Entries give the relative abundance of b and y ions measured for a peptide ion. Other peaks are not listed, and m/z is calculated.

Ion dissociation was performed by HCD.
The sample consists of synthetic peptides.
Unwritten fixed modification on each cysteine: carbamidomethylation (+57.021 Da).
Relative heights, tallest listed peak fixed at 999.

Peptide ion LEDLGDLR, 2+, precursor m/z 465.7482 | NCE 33
[175.1190,215] y1,
[243.1339,214] b2,
[287.1714,16] y5^2,
[288.2030,999] y2,
[358.1609,163] b3,
[403.2299,32] y3,
[460.2514,215] y4,
[573.3355,365] y5,
[643.2933,11] b6,
[688.3624,717] y6,
[817.4050,346] y7

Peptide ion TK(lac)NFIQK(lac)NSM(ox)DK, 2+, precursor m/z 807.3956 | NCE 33
[147.1128,471] y1,
[302.1711,999] b2,
[416.2140,518] b3,
[496.2072,191] y4,
[563.2824,333] b4,
[610.2501,265] y5,
[810.3662,243] y6,
[938.4247,372] y7,
[1051.5088,260] y8,
[1198.5773,241] y9,
[1312.6201,502] y10

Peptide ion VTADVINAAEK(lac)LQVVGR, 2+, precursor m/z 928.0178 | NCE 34
[175.1190,239] y1,
[201.1234,204] b2,
[232.1404,327] y2,
[272.1605,79] b3,
[331.2088,253] y3,
[387.1874,654] b4,
[430.2773,188] y4,
[486.2558,201] b5,
[558.3358,203] y5,
[599.3399,41] b6,
[671.4199,186] y6,
[713.3828,33] b7,
[784.4199,51] b8,
[812.4512,21] b15^2,
[855.4570,12] b9,
[871.5359,262] y7,
[984.4996,22] b10,
[1000.5786,312] y8,
[1071.6157,665] y9,
[1142.6528,428] y10,
[1256.6957,999] y11,
[1369.7798,633] y12,
[1468.8481,74] y13,
[1583.8751,64] y14,
[1654.9122,38] y15

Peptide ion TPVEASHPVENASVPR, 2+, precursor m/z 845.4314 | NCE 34
[175.1190,128] y1,
[199.1077,62] b2,
[272.1717,148] y2,
[298.1761,76] b3,
[371.2401,14] y3,
[427.2187,82] b4,
[458.2722,24] y4,
[484.7616,12] y9^2,
[498.2558,72] b5,
[529.3093,24] y5,
[553.2911,55] y10^2,
[585.2878,67] b6,
[632.3256,35] y12^2,
[643.3522,80] y6,
[660.3149,14] b13^2,
[696.8469,34] y13^2,
[722.3468,57] b7,
[746.3812,21] y14^2,
[772.3948,34] y7,
[794.9075,92] y15^2,
[871.4632,36] y8,
[968.5160,999] y9,
[1047.5105,15] b10,
[1105.5748,188] y10,
[1192.6069,169] y11,
[1263.6440,142] y12,
[1392.6866,114] y13,
[1418.6910,14] b14,
[1491.7550,53] y14

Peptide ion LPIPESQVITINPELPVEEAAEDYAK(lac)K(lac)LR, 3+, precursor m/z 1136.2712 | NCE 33
[175.1190,468] y1,
[211.1441,103] b2,
[288.2030,293] y2,
[324.2282,95] b3,
[488.3191,440] y3,
[688.4352,387] y4,
[759.4723,362] y5,
[765.4141,144] b7,
[864.4825,650] b8,
[881.9465,154] y14^2,
[922.5356,595] y6,
[977.5666,600] b9,
[1037.5626,650] y7,
[1078.6143,366] b10,
[1166.6052,656] y8,
[1237.6423,756] y9,
[1305.7413,423] b12,
[1308.6794,548] y10,
[1437.7220,275] y11,
[1566.7646,319] y12,
[1762.8857,999] y14,
[1875.9698,124] y15

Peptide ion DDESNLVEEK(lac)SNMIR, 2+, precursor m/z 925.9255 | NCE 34
[175.1190,768] y1,
[231.0612,424] b2,
[288.2030,101] y2,
[360.1038,300] b3,
[419.2435,57] y3,
[447.1358,78] b4,
[533.2864,108] y4,
[561.1787,76] b5,
[620.3185,225] y5,
[674.2628,143] b6,
[820.4346,302] y6,
[949.4771,412] y7,
[1078.5198,999] y8,
[1177.5881,781] y9,
[1290.6722,274] y10

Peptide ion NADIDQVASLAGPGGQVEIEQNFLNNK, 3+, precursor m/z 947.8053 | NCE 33
[147.1128,515] y1,
[186.0873,999] b2,
[261.1557,293] y2,
[301.1143,493] b3,
[375.1987,449] y3,
[375.2007,449] y6^2,
[414.1983,326] b4,
[488.2827,483] y4,
[635.3511,739] y5,
[657.2839,216] b6,
[738.3781,194] y12^2,
[749.3940,323] y6,
[877.4526,287] y7,
[1006.4952,681] y8,
[1119.5793,485] y9,
[1248.6219,584] y10,
[1347.6903,422] y11

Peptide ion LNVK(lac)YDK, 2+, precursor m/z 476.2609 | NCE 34
[147.1128,574] y1,
[228.1343,902] b2,
[262.1397,539] y2,
[327.2027,102] b3,
[362.6974,36] y5^2,
[419.7189,20] y6^2,
[425.2031,999] y3,
[625.3192,969] y4,
[724.3876,877] y5,
[838.4305,839] y6

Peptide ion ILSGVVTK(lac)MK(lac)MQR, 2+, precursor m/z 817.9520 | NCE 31
[175.1190,340] y1,
[227.1754,531] b2,
[303.1775,200] y2,
[314.2074,118] b3,
[371.2289,130] b4,
[434.2180,258] y3,
[470.2973,138] b5,
[483.2490,23] y6^2,
[501.2886,46] b9^2,
[533.7728,40] y7^2,
[569.3657,49] b6,
[583.3070,76] y8^2,
[632.8412,2] y9^2,
[634.3341,360] y4,
[670.4134,33] b7,
[704.8680,21] y11^2,
[730.8962,5] b12^2,
[761.4100,10] y12^2,
[765.3746,483] y5,
[870.5295,22] b8,
[965.4907,389] y6,
[1001.5700,21] b9,
[1066.5383,999] y7,
[1165.6068,899] y8,
[1201.6860,8] b10,
[1264.6752,85] y9,
[1321.6967,156] y10,
[1408.7286,567] y11,
[1460.7852,13] b12,
[1521.8127,59] y12

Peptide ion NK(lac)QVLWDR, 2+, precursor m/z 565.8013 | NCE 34
[175.1190,339] y1,
[290.1459,123] y2,
[315.1663,527] b2,
[443.2249,213] b3,
[476.2252,293] y3,
[508.7798,41] y7^2,
[542.2933,75] b4,
[589.3093,520] y4,
[688.3777,600] y5,
[816.4363,999] y6,
[1016.5524,46] y7

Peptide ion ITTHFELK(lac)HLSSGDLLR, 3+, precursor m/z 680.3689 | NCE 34
[175.1190,220] y1,
[215.1390,76] b2,
[287.1714,10] y5^2,
[288.2030,37] y2,
[401.2871,268] y3,
[453.2456,56] b4,
[499.2749,148] y9^2,
[516.3140,20] y4,
[573.3355,88] y5,
[590.3115,142] b9^2,
[599.3329,77] y10^2,
[600.3140,37] b5,
[646.8535,29] b10^2,
[655.8750,30] y11^2,
[660.3675,243] y6,
[690.3695,22] b11^2,
[720.3963,65] y12^2,
[729.3566,116] b6,
[747.3995,999] y7,
[793.9305,252] y13^2,
[819.9097,47] b14^2,
[842.4407,113] b7,
[860.4836,615] y8,
[862.4600,128] y14^2,
[912.9838,73] y15^2,
[963.5076,42] y16^2,
[997.5425,366] y9,
[1042.5568,209] b8,
[1179.6157,24] b9,
[1197.6586,80] y10,
[1310.7427,47] y11,
[1439.7853,50] y12,
[1586.8536,42] y13

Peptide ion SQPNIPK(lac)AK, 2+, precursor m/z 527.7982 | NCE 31
[147.1128,158] y1,
[216.0979,551] b2,
[218.1499,35] y2,
[313.1506,76] b3,
[418.2660,37] y3,
[420.2529,436] y7^2,
[427.1936,33] b4,
[515.3188,833] y4,
[628.4028,118] y5,
[742.4457,87] y6,
[839.4985,999] y7